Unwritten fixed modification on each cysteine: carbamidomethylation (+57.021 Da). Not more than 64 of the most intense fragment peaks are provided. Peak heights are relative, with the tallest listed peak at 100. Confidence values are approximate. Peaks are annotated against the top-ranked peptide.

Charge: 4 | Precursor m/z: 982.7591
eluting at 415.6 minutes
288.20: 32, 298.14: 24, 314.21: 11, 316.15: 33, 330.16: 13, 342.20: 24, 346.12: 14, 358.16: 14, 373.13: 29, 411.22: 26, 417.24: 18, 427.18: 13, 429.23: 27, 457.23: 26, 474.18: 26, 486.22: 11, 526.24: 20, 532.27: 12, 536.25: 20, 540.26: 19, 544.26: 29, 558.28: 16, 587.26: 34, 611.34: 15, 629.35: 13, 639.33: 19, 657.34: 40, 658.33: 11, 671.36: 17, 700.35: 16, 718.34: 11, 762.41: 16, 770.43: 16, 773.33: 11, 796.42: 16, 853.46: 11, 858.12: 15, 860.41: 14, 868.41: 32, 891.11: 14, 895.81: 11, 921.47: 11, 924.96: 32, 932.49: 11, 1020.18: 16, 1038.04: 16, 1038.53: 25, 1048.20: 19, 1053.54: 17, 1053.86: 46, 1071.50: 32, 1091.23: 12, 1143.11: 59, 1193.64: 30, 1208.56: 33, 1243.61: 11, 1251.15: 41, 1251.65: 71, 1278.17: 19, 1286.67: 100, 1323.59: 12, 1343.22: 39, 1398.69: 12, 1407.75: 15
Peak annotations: 288.20 is y2, 298.14 is LDS-H2O internal, 314.21 is a3, 316.15 is LDS internal, 330.16 is LTD internal, 342.20 is b3, 346.12 is TDE internal, 358.16 is ELD internal, 373.13 is DEQ internal, 417.24 is y3, 429.23 is a4, 457.23 is b4, 474.18 is TDEQ internal, 486.22 is DEQI internal, 526.24 is b5-H2O, 532.27 is y4, 536.25 is y10 2+, 544.26 is b5, 629.35 is a6, 639.33 is b6-H2O, 657.34 is b6, 718.34 is y6, 762.41 is y21 3+, 770.43 is b7, 853.46 is b8-H2O, 858.12 is y24 3+, 860.41 is y8, 868.41 is y16 2+, 895.81 is y25 3+, 924.96 is y17 2+, 1038.04 is y19 2+, 1053.54 is y29 3+, 1071.50 is y10, 1091.23 is y30 3+, 1143.11 is y21 2+, 1193.64 is y22 2+, 1208.56 is y11, 1243.61 is b11, 1251.15 is y23 2+, 1251.65 is y23 2+ iso1, 1278.17 is y24-NH3 2+, 1286.67 is y24 2+, 1323.59 is y12, 1343.22 is y25 2+
Leading candidate: VELDSLLTDEQIADTPILILGNKIDHPNAAGEDEIR, almost certain, 99%
Modified residues: none
Formula: C170H279N45O61
Matched intensity: 75%
Protein match: small monomeric GTPase (TRIADDRAFT_63191, B3RI97)
Residues: 108-143
Observed mass: 3927.007 Da

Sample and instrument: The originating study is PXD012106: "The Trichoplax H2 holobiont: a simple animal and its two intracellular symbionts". The sample comes from Trichoplax sp. H2. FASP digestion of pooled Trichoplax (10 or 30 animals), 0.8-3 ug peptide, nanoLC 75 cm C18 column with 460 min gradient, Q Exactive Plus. Conditions of this sample: material: whole animals. Proteolysis: trypsin. Tandem mass spectra were obtained by HCD.